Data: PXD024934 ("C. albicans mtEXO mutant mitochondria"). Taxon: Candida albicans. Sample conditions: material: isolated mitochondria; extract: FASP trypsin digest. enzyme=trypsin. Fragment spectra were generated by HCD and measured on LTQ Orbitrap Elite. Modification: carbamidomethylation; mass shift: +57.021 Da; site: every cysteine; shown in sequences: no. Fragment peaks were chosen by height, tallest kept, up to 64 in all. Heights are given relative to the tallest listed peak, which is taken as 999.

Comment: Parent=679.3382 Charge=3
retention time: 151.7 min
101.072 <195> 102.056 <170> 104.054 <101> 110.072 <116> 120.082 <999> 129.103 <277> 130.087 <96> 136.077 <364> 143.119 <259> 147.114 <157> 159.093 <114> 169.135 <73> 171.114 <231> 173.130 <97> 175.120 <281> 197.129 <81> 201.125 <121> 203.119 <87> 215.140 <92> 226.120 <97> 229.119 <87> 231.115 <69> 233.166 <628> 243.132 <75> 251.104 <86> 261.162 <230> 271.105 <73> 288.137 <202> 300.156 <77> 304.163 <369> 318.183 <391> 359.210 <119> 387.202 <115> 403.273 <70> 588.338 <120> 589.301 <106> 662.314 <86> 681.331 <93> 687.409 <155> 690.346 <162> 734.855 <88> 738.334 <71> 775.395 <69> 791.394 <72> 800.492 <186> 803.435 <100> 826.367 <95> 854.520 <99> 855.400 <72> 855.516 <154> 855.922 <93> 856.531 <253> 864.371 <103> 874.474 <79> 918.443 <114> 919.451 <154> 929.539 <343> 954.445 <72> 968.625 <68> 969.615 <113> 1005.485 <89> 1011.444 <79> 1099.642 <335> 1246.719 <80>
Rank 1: TPQQIAQELSDLTGLDER plus a sodium ion in place of a proton (+21.982 Da), site not determined
Estimated probability: 0.90
Observed mass: 2034.993 Da
Interpreted peaks: 101.072 immonium Q, 102.056 immonium E, 171.114 a2, 175.120 y1, 304.163 y2, 589.301 y5, 690.346 y6, 734.855 y13²⁺, 791.394 y14²⁺, 803.435 y7, 918.443 b8, 919.451 y16²⁺, 1005.485 y9